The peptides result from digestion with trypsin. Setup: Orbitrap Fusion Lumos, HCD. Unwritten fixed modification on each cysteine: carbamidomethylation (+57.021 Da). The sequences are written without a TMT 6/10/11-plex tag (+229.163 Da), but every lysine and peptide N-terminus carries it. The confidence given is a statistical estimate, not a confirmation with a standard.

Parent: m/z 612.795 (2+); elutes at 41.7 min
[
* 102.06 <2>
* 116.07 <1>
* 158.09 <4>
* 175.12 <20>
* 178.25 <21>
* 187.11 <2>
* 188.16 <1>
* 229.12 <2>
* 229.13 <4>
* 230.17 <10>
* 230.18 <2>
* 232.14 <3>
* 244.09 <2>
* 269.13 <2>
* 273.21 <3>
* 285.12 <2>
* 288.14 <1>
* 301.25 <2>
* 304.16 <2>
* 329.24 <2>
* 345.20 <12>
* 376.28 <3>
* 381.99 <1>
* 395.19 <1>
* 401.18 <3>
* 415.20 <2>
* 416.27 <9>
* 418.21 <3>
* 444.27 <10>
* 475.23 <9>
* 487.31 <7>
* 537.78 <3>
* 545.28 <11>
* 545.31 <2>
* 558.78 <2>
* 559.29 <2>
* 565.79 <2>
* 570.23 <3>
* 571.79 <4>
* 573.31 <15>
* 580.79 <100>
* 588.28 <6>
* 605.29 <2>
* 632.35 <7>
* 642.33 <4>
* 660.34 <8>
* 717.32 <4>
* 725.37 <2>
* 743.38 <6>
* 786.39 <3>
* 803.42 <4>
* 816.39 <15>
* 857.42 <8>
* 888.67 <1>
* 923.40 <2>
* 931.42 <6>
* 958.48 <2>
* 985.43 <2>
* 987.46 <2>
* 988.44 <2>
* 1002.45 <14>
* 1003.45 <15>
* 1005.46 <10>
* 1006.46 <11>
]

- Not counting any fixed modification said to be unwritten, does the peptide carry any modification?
  Yes, the peptide bears oxidation on M5.

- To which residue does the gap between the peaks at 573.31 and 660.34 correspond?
  That is a gap of 87.03, so it matches serine (S) (residue mass 87.03).

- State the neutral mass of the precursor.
  Taking the proton mass 1.00728 off the m/z and then multiplying by 2 gives 1223.575 Da.

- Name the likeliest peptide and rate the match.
  #1 DVESM[Oxidation]NER, firm

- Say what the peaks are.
  precursor-CH4SO++: 580.79
y1: 175.12
y7-CH4SO: 816.39
b3: 573.31
b1: 345.20
cleaved tag: 230.17
b2: 444.27
a2: 416.27
b4: 660.34
b6-CH4SO: 857.42
a4: 632.35
y5-CH4SO: 588.28
b5-CH4SO: 743.38
y1-NH3: 158.09
b4-H2O: 642.33
y6-CH4SO: 717.32
y3-NH3: 401.18
y3: 418.21
Imm-E: 102.06
a3: 545.31
y2: 304.16

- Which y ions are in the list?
  y1, y2 and y3.